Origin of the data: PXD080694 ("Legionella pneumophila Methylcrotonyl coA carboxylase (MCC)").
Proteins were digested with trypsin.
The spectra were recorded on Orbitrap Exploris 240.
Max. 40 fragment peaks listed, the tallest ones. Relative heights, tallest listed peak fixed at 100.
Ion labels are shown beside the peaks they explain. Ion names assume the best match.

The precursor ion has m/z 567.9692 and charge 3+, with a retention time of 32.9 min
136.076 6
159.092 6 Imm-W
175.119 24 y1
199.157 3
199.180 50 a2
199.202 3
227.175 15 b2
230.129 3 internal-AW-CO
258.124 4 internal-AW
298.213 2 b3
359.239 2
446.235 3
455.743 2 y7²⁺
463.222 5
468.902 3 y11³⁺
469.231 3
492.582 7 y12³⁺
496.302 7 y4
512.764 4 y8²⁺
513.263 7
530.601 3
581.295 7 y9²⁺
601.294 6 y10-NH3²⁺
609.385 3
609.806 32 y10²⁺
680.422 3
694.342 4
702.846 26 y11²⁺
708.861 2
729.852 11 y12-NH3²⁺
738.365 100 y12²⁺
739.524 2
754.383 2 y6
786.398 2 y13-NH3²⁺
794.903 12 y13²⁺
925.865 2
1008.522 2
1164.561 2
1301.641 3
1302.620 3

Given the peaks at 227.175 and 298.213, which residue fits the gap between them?
The gap equals 71.038 and corresponds to alanine (A), which has a residue mass of 71.037.

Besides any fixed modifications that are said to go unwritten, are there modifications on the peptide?
No, none.

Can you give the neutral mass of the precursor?
Neutral mass: 1700.886 Da; formula: (m/z − 1.00728) × 3.

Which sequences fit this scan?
{"LIAWGHNREEALHR": "99%"}